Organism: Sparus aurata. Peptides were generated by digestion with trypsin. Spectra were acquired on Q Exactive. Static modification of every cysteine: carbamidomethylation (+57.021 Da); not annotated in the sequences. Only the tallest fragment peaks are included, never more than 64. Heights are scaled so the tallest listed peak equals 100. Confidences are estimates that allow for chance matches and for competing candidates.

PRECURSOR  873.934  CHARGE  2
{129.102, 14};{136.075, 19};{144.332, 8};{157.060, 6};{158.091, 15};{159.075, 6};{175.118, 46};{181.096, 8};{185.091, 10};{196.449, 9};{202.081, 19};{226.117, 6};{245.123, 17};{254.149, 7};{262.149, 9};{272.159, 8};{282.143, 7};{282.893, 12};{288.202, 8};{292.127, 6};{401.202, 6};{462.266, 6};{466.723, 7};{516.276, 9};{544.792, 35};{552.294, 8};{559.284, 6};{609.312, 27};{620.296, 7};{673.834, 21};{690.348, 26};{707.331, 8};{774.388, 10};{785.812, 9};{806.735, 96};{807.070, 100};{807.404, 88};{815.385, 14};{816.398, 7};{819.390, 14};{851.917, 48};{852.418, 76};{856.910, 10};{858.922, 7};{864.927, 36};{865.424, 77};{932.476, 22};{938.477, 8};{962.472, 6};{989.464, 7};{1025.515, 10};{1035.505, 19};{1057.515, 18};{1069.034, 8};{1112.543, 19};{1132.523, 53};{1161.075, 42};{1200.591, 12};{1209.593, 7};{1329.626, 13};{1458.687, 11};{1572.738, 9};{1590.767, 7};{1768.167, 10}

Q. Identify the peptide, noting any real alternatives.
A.
1. TGIEEERIENNSLSR: 0.99

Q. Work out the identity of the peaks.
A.
175.12: y1
262.15: y2
462.27: y4
690.35: y6
819.39: y7
932.48: y8
544.79: y9^2
609.31: y10^2
673.83: y11^2
159.08: b2
272.16: b3
401.20: b4
815.39: b7
1057.52: b9
1572.74: b14
158.09: y1-NH3
245.12: y2-NH3
559.28: y5-NH3
1200.59: y10-NH3
1329.63: y11-NH3
1458.69: y12-NH3
254.15: b3-H2O
864.93: precursor-H2O^2
865.42: precursor-NH3^2

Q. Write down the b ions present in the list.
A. b2, b3, b4, b7, b9 and b14.

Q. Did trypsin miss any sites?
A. Uncut after R7; total 1.